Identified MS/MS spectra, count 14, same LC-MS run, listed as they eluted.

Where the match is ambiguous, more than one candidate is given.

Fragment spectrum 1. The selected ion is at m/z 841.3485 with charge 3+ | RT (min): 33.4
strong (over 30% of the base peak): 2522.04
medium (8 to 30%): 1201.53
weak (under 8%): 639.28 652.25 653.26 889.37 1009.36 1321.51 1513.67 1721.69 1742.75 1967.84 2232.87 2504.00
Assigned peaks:
639.28,y5
889.37,y7 +SY
1201.53,y10 +PSQ
1513.67,y13 +PSQ
1742.75,y15 +ND
1009.36,b8
1321.51,b11 +PSQ
2232.87,b19
652.25,b11-H2O++
2522.04,precursor
Sequences that fit:
1) NDYYSHNDPSQPSQSYPHDDR - 90%
Explained intensity: 92% | Cleavages seen: 6 of 20

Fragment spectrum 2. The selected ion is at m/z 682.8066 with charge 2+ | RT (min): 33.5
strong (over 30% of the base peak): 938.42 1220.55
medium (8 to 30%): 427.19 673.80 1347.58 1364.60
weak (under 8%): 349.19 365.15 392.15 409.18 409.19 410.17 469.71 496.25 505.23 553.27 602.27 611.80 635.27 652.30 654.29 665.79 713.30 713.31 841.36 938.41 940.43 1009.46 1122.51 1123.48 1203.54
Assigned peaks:
349.19,y3 +SSR
496.25,y4 +F
553.27,y5 +G
713.31,y6 +C[+57.0215]
841.36,y7 +Q
938.42,y8 +P
469.71,y8++
1009.46,y9 +A
505.23,y9++
1123.48,y10 +N
1220.55,y11 +P
654.29,y12++ +S
427.19,b5
652.30,b7 +PQ
1203.54,y11-NH3
602.27,y11-NH3++
409.19,b5-H2O
410.17,b5-NH3
635.27,b7-NH3
673.80,precursor-H2O++
1364.60,precursor
Sequences that fit:
1) GSPNAPQC[+57.0215]GFSSR - 99%
Explained intensity: 88% | Cleavages seen: 10 of 12

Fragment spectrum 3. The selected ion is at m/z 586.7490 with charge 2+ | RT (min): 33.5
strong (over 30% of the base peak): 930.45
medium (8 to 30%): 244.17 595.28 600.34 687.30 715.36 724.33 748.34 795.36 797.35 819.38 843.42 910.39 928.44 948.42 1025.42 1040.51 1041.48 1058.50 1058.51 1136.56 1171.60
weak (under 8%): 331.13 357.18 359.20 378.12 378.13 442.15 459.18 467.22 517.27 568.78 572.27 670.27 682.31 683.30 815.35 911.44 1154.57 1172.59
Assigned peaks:
467.22,y3 +EYR
595.28,y4 +Q
724.33,y5 +E
795.36,y6 +A
910.39,y7 +D
1025.42,y8 +D
378.13,b3 +FDD
Sequences that fit:
1) FDDAEQEYR - 99%
Explained intensity: 20% | Cleavages seen: 6 of 8
Probable co-eluting peptide: IQSQDQIDPK [z=2] - y2 244.17, y3 359.20, b5 572.27, y5 600.34, y6 715.36, y7 843.42, b8 928.44, y8 930.45, y9 1058.51

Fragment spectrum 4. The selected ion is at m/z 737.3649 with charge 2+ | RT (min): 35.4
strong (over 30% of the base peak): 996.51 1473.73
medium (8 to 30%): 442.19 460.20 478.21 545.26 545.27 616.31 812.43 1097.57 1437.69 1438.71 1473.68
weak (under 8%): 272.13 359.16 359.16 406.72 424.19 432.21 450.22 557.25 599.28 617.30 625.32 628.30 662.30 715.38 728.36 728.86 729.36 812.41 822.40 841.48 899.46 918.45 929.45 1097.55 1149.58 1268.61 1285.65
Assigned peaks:
545.27,y5
616.31,y6 +A
715.38,y7 +V
812.43,y8 +P
406.72,y8++
899.46,y9 +S
996.51,y10 +P
1097.55,y11 +T
1285.65,y13 +TS
478.21,b5
662.30,b7 +PS
929.45,b10 +PVA
599.28,y6-NH3
1268.61,y13-NH3
272.13,b3-H2O
359.16,b4-H2O
460.20,b5-H2O
450.22,a5
728.36,precursor-H2O++
728.86,precursor-NH3++
1473.73,precursor
729.36,precursor-NH3++ isotope
Sequences that fit:
1) TSTSTPSPVAPDASR - 99%
Explained intensity: 71% | Cleavages seen: 8 of 14

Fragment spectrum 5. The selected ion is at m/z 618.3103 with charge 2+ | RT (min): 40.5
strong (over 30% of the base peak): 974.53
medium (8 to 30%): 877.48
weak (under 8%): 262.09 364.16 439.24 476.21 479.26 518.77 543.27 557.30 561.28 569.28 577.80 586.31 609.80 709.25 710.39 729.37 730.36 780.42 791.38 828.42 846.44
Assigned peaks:
780.42,y7
877.48,y8 +P
439.24,y8++
974.53,y9 +P
561.28,y10++ +M[+15.9949]
262.09,b2 +NM[+15.9949]
479.26,y9-NH3++
586.31,precursor-CH4SO++
609.80,precursor-NH3++
Sequences that fit:
1) NM[+15.9949]PPANTTFVK - 90%
Explained intensity: 79% | Cleavages seen: 4 of 10 | From protein: Phage protein (A0A6M4B7D8) | Residues: 132-142

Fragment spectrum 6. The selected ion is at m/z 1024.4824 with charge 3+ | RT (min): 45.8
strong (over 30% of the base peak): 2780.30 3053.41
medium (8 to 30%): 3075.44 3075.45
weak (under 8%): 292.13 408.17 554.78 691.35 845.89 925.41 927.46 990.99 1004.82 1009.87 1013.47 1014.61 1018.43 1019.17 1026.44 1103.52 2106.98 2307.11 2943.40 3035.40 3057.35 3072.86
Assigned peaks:
554.78,y9++
2106.98,y19
1103.52,y20++ +V
2307.11,y21 +T
2780.30,y26
2943.40,y27 +Y
292.13,b2 +QY
845.89,b16++
Sequences that fit:
1) QYPSTSTTVEGHTDSVGTDAYNQKLSER - 90%
Explained intensity: 30% | Cleavages seen: 7 of 27

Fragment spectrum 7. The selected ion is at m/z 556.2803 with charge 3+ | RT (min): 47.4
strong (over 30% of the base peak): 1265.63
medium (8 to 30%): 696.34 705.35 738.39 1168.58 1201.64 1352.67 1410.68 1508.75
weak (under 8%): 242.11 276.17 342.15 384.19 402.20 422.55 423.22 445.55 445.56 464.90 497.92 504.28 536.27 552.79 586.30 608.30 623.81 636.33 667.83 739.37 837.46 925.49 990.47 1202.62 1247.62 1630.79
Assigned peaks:
276.17,y2 +TR
504.28,y4 +LD
738.39,y6 +PH
837.46,y7 +V
536.27,y9++ +M[+15.9949]S
1168.58,y10 +P
1265.63,y11 +P
1352.67,y12 +S
705.35,y13++ +G
1508.75,y14 +V
402.20,b5
696.34,b14++
1201.64,y11-CH4SO
1247.62,y11-H2O
667.83,y12-H2O++
384.19,b5-H2O
242.11,internal-GSP
342.15,internal-PPM[+15.9949]
Sequences that fit:
1) ASVGSPPM[+15.9949]SVPHLDTR - 99%
Explained intensity: 79% | Cleavages seen: 10 of 15

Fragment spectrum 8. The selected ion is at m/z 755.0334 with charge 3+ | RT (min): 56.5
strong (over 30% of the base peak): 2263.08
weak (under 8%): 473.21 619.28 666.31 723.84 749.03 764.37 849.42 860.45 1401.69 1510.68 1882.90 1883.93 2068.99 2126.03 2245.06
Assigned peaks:
619.28,y6
1882.90,y17
2068.99,y18 +W
2126.03,y19 +G
666.31,b5
749.03,precursor-H2O+++
2263.08,precursor
Sequences that fit:
1) HGWWVVAQQQVTSHNGDASR - 90%
Explained intensity: 83% | Cleavages seen: 5 of 19

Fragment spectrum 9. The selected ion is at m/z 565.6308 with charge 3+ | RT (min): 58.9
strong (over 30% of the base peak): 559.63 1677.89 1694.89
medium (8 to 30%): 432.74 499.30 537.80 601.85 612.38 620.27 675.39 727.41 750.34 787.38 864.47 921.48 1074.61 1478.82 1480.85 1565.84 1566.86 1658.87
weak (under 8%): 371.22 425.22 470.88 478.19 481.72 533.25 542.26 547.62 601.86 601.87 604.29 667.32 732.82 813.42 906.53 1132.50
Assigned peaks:
499.30,y4
612.38,y5 +I
727.41,y6 +D
864.47,y7 +H
432.74,y7++
1074.61,y9 +PL
537.80,y9++
601.86,y10++ +K
675.39,y11++ +F
1478.82,y12 +E
1565.84,y13 +S
542.26,b9++
813.42,b7-H2O
533.25,b9-H2O++
559.63,precursor-H2O+++
1694.89,precursor
Sequences that fit:
1) ESEFKPLHDINPLR - 90%
Explained intensity: 53% | Cleavages seen: 9 of 13

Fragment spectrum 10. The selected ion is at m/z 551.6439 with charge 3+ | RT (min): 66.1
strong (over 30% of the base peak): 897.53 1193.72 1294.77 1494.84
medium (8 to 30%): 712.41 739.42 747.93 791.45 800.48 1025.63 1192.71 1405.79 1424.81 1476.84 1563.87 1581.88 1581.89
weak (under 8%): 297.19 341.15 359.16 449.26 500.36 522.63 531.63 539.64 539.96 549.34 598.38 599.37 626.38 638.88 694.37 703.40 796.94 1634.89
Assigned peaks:
500.36,y4
800.48,y6 +WN
897.53,y7 +P
449.26,y7++
1025.63,y8 +K
1193.72,y10 +PA
1294.77,y11 +T
712.41,y12++ +E
1494.84,y13 +A
747.93,y13++
1581.88,y14 +S
791.45,y14++
359.16,b4
638.88,y11-H2O++
1405.79,y12-H2O
703.40,y12-H2O++
1476.84,y13-H2O
739.42,y13-NH3++
1563.87,y14-H2O
341.15,b4-H2O
694.37,internal-PAKPWN
Sequences that fit:
1) ASAETPAKPWNIVLR - 99%
Explained intensity: 83% | Cleavages seen: 9 of 14

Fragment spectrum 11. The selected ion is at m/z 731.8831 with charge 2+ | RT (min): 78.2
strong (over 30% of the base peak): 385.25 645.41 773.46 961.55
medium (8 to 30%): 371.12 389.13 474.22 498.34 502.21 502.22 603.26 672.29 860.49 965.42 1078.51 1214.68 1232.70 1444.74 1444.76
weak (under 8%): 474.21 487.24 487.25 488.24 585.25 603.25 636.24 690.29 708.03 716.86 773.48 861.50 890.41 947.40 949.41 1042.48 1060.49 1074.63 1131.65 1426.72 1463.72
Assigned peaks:
385.25,y3 +PLR
498.34,y4 +L
645.41,y5 +F
773.46,y6 +Q
860.49,y7 +S
961.55,y8 +T
1074.63,y9 +I
1131.65,y10 +G
1232.70,y11 +T
389.13,b4
502.21,b5 +I
603.26,b6 +T
690.29,b7 +S
965.42,b9 +QF
1078.51,b10 +L
1214.68,y11-H2O
371.12,b4-H2O
585.25,b6-H2O
672.29,b7-H2O
947.40,b9-H2O
1060.49,b10-H2O
474.22,a5
Sequences that fit:
1) DDTGITSQFLPLR - 99%
Explained intensity: 81% | Cleavages seen: 9 of 12

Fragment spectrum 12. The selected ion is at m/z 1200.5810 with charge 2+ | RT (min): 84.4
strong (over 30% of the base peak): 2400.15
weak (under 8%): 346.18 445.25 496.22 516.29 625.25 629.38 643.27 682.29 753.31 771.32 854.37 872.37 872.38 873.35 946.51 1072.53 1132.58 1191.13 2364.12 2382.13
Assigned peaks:
346.18,y3 +GNR
445.25,y4 +V
516.29,y5 +A
629.38,y6 +L
946.51,y9 +SVM
1132.58,y11 +AD
643.27,b6
771.32,b8 +GA
872.38,b9 +T
496.22,b5-H2O
625.25,b6-H2O
682.29,b7-H2O
753.31,b8-H2O
854.37,b9-H2O
2400.15,precursor
Sequences that fit:
1) EQGQAEGATPDALADSVMLAVGNR - 90%
Explained intensity: 91% | Cleavages seen: 9 of 23

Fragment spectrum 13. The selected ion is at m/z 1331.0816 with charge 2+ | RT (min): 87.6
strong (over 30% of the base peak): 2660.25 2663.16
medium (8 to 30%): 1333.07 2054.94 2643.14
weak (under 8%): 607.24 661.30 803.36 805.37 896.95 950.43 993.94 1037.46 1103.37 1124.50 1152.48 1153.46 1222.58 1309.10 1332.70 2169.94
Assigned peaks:
2054.94,y18
2169.94,y19 +D
607.24,b5
803.36,b7 +PV
950.43,b8 +F
1037.46,b9 +S
1152.48,b10 +D
Sequences that fit:
1) NDYVDPVFSDPTWGVSDQDMFAR - 90%
Explained intensity: 19% | Cleavages seen: 6 of 22

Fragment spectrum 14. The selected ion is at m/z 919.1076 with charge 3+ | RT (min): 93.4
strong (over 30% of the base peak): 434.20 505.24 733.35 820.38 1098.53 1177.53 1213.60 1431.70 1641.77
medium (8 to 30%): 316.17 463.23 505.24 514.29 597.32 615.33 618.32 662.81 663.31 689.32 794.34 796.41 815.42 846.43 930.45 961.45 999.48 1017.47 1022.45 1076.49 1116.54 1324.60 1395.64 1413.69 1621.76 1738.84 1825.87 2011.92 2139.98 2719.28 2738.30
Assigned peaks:
434.20,y4
505.24,y5 +A
618.32,y6 +I
733.35,y7 +D
846.43,y8 +L
961.45,y9 +D
1076.49,y10 +D
1177.53,y11 +T
1324.60,y12 +F
662.81,y12++
1395.64,y13 +A
820.38,y15++ +PF
1738.84,y16 +V
1825.87,y17 +S
2011.92,y19 +AD
514.29,b5
615.33,b6 +T
815.42,b8 +EA
930.45,b9 +D
1017.47,b10 +S
1116.54,b11 +V
1213.60,b12 +P
1431.70,b14 +FA
689.32,y13-H2O++
1621.76,y15-H2O
597.32,b6-H2O
999.48,b10-H2O
1098.53,b11-H2O
1413.69,b14-H2O
316.17,internal-PFA
463.23,internal-PFAF
663.31,y12++ isotope
Sequences that fit:
1) VETLATEADSVPFAFTDDLDIASDGR - 99%
Explained intensity: 83% | Cleavages seen: 18 of 25

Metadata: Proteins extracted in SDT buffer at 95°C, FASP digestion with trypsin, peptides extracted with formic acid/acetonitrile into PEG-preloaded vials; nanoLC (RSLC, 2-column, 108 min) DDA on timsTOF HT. The protease here was trypsin. The spectra were recorded on timsTOF HT.